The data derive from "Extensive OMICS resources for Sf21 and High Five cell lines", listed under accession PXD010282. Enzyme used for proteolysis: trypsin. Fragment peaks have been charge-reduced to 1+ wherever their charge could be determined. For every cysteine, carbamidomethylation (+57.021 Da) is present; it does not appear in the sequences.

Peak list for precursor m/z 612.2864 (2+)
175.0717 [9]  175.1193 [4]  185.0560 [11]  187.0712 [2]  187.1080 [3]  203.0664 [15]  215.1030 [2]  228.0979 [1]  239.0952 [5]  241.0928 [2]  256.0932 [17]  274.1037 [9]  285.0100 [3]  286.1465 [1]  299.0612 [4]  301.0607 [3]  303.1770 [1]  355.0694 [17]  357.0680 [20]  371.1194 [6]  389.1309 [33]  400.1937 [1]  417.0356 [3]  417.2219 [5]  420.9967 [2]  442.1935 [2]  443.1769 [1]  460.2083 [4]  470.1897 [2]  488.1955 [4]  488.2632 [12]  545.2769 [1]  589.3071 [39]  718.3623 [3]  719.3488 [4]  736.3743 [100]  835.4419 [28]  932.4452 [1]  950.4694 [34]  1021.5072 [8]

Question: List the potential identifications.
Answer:
- DSADVFTANQR [0.99]

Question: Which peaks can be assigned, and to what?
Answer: 175.12: y1 +R, 303.18: y2 +Q, 417.22: y3 +N, 488.26: y4 +A, 589.31: y5 +T, 736.37: y6 +F, 835.44: y7 +V, 950.47: y8 +D, 1021.51: y9 +A, 203.07: b2 +DS, 274.10: b3 +A, 389.13: b4 +D, 488.20: b5 +V, 400.19: y3-NH3, 718.36: y6-H2O, 719.35: y6-NH3, 185.06: b2-H2O, 256.09: b3-H2O, 371.12: b4-H2O, 470.19: b5-H2O, 175.07: a2, 187.07: AD internal, 187.11: DV-CO internal, 215.10: DV internal

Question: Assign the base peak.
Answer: Peak at m/z 736.3743, assigned y6: the last 6 residues (FTANQR), charge 1+.